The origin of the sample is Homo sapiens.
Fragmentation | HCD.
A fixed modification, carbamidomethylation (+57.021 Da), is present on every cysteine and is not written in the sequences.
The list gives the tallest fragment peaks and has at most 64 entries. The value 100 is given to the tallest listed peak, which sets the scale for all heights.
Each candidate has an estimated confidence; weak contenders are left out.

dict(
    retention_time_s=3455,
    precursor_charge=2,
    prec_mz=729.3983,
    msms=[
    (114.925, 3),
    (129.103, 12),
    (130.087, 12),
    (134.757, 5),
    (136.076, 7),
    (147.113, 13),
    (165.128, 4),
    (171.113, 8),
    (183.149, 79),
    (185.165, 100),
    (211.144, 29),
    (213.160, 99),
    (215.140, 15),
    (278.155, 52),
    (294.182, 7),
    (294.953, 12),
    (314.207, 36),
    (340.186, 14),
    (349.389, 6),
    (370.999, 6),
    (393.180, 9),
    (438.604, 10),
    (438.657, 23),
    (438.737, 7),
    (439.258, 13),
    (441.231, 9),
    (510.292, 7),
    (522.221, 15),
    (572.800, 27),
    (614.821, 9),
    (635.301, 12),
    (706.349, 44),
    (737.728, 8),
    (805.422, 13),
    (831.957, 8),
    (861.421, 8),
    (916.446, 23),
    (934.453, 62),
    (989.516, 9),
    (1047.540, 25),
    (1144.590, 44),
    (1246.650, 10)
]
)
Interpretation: VLTPIEVAIEDMK
Match probability: 99%
Modifications: none | Precursor mass error: -1.8 ppm | Cleavages seen: 11 of 12 | Protein match: Dedicator of cytokinesis protein 8 (DOCK8, Q8NF50) | Organism: Homo sapiens
Identified fragments:
| m/z | ion |
|---|---|
| 185.165 | a2 |
| 213.160 | b2 |
| 183.149 | int PI-CO |
| 934.453 | y8 |
| 278.155 | y2 |
| 706.349 | y6 |
| 1144.590 | y10 |
| 314.207 | b3 |
| 211.144 | int PI |
| 572.800 | y10^2+ |
| 1047.540 | y9 |
| 916.446 | y8-H2O |
| 522.221 | y4 |
| 215.140 | int LT |
| 340.186 | int PIE |
| 805.422 | y7 |
| 147.113 | y1 |
| 439.258 | int PIEV |
| 130.087 | y1-NH3 |
| 635.301 | y5 |
| 129.103 | y1-H2O |
| 441.231 | int TPIE |
| 393.180 | y3 |
| 171.113 | int VA |
| 510.292 | int PIEVA |